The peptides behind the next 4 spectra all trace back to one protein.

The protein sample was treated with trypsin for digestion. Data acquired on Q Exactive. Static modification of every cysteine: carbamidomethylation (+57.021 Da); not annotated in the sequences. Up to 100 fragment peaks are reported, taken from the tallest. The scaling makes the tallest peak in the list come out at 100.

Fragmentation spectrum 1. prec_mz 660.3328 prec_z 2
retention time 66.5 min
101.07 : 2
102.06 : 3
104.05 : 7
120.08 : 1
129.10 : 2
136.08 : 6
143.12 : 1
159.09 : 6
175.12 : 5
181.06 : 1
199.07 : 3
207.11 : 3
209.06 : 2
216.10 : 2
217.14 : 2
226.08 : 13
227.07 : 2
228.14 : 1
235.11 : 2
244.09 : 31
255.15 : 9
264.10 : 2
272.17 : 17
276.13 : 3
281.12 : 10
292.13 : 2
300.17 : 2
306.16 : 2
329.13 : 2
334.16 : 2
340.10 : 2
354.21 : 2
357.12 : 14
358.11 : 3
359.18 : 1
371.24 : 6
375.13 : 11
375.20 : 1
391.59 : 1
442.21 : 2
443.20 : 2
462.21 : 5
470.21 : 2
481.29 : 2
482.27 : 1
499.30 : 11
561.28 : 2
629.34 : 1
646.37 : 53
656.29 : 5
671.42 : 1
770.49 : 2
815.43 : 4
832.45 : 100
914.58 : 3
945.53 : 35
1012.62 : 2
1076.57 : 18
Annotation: 175.12 is y1, 272.17 is y2, 371.24 is y3, 499.30 is y4, 646.37 is y5, 832.45 is y6, 945.53 is y7, 1076.57 is y8, 244.09 is b2, 375.13 is b3, 255.15 is y2-NH3, 354.21 is y3-NH3, 481.29 is y4-H2O, 482.27 is y4-NH3, 629.34 is y5-NH3, 815.43 is y6-NH3, 226.08 is b2-H2O, 227.07 is b2-NH3, 357.12 is b3-H2O, 358.11 is b3-NH3, 470.21 is b4-H2O, 656.29 is b5-H2O, 102.06 is a1, 216.10 is a2, 228.14 is int. QV, 276.13 is int. FQ, 300.17 is int. LW, 306.16 is int. WF-CO, 334.16 is int. WF, 359.18 is int. NML, 375.20 is int. FQV, 462.21 is int. WFQ, 561.28 is int. WFQV, 101.07 is Imm-Q, 104.05 is Imm-M, 120.08 is Imm-F, 159.09 is Imm-W
Putative peptide: ENMLWFQVPR
Confidence: confident

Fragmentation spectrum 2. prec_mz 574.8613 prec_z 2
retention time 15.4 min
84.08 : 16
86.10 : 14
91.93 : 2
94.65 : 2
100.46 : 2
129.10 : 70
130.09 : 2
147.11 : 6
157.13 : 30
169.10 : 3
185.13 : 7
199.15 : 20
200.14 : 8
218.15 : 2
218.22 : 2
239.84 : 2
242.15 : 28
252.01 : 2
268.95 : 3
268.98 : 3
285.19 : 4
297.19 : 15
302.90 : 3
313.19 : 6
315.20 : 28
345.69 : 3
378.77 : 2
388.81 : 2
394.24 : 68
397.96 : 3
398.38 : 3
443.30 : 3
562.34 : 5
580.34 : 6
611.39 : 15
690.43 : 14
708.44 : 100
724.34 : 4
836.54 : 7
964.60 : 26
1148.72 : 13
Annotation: 147.11 is y1, 218.15 is y2, 315.20 is y3, 443.30 is y4, 611.39 is y6, 708.44 is y7, 836.54 is y8, 964.60 is y10, 185.13 is b2, 242.15 is b3, 313.19 is b4, 129.10 is y1-H2O, 130.09 is y1-NH3, 200.14 is y2-H2O, 297.19 is y3-H2O, 157.13 is a2, 285.19 is a4, 1148.72 is prec, 169.10 is int. PA, 394.24 is int. AKPP, 562.34 is int. PPAKPA, 84.08 is Imm-K-NH3, 86.10 is Imm-L/I
Putative peptide: AIGAKPPAKPAK
Confidence: confident

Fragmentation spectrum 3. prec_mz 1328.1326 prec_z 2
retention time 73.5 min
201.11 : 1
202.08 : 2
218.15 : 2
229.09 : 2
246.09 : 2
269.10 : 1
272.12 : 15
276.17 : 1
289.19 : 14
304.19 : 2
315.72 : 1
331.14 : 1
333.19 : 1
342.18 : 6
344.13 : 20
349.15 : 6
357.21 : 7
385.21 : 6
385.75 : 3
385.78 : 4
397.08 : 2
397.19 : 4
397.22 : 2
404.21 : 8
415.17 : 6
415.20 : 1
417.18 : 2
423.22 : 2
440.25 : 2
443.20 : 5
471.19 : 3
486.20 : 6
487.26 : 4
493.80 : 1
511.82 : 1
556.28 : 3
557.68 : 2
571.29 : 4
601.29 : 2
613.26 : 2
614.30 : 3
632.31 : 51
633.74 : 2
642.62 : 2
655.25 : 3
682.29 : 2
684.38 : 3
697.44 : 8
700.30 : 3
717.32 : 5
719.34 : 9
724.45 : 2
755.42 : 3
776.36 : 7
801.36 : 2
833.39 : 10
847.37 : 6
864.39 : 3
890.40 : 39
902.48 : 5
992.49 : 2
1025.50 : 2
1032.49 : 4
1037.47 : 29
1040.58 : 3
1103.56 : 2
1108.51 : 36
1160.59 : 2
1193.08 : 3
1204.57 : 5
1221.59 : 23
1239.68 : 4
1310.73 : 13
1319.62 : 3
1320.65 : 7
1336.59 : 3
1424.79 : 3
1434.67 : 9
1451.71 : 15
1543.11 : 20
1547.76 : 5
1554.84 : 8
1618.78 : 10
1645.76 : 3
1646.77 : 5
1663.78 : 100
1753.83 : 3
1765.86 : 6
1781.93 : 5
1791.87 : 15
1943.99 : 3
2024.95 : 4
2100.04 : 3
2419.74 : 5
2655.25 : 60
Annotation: 218.15 is y2, 289.19 is y3, 404.21 is y4, 632.31 is y6, 719.34 is y7, 776.36 is y8, 833.39 is y9, 890.40 is y10, 1037.47 is y11, 1108.51 is y12, 1221.59 is y13, 1320.65 is y14, 1451.71 is y15, 1663.78 is y17, 1791.87 is y18, 272.12 is b3, 385.21 is b4, 717.32 is b7, 864.39 is b8, 992.49 is b9, 1204.57 is b11, 1434.67 is b13, 1547.76 is b14, 1618.78 is b15, 1765.86 is b16, 614.30 is y6-H2O, 1646.77 is y17-NH3, 613.26 is b6-NH3, 700.30 is b7-NH3, 847.37 is b8-NH3, 357.21 is a4, 1319.62 is prec-NH3²⁺, 2655.25 is prec, 202.08 is int. NS, 246.09 is int. MN, 276.17 is int. FK, 331.14 is int. NSF-H2O, 344.13 is int. PDM, 349.15 is int. NSF, 415.17 is int. PMDA, 443.20 is int. PDMV, 486.20 is int. PMDAA, 556.28 is int. PDMVI
Putative peptide: GVDLMNSFKPDMVIAFGGGSPMDAAK
Confidence: confident
Probable second peptide in the scan: NNILQQSTMAMLAQANTQPQAILR, charge 2, m/z 1328.19; its peaks: 229.09 is b2, 342.18 is b3, 697.44 is y6, 1040.58 is y9, 1239.68 is y11, 1310.73 is y12, 1554.84 is y14

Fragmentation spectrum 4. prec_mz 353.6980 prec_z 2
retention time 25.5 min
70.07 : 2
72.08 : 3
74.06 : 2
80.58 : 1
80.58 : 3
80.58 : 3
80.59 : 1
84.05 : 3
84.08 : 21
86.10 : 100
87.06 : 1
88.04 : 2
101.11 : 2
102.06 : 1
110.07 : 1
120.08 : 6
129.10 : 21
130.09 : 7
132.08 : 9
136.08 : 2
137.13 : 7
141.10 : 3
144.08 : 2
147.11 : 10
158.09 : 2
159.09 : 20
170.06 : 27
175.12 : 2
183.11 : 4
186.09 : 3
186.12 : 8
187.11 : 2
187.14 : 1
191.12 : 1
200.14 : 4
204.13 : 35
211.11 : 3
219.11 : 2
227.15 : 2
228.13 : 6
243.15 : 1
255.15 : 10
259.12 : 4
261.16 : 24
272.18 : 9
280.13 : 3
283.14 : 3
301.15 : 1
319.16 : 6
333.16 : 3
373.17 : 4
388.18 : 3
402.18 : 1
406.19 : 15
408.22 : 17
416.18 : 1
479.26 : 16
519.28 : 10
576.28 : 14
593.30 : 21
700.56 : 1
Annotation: 147.11 is y1, 204.13 is y2, 261.16 is y3, 408.22 is y4, 479.26 is y5, 593.30 is y6, 228.13 is b2, 129.10 is y1-H2O, 130.09 is y1-NH3, 186.12 is y2-H2O, 187.11 is y2-NH3, 243.15 is y3-H2O, 576.28 is y6-NH3, 211.11 is b2-NH3, 158.09 is int. NA-CO, 186.09 is int. NA, 191.12 is int. AF-CO, 219.11 is int. AF, 333.16 is int. NAF, 84.08 is Imm-K-NH3, 86.10 is Imm-L/I, 87.06 is Imm-N, 101.11 is Imm-K, 120.08 is Imm-F
Putative peptide: INAFGGK
Confidence: confident

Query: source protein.
Aldehyde-alcohol dehydrogenase (adhE, A0A0B7H3C5, Treponema phagedenis).

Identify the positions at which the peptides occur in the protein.
INAFGGK (381-387), ENMLWFQVPR (448-457), GVDLMNSFKPDMVIAFGGGSPMDAAK (525-550), AIGAKPPAKPAK (872-883).

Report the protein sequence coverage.
Residues covered: 55; residues in the protein: 884; coverage: 6%.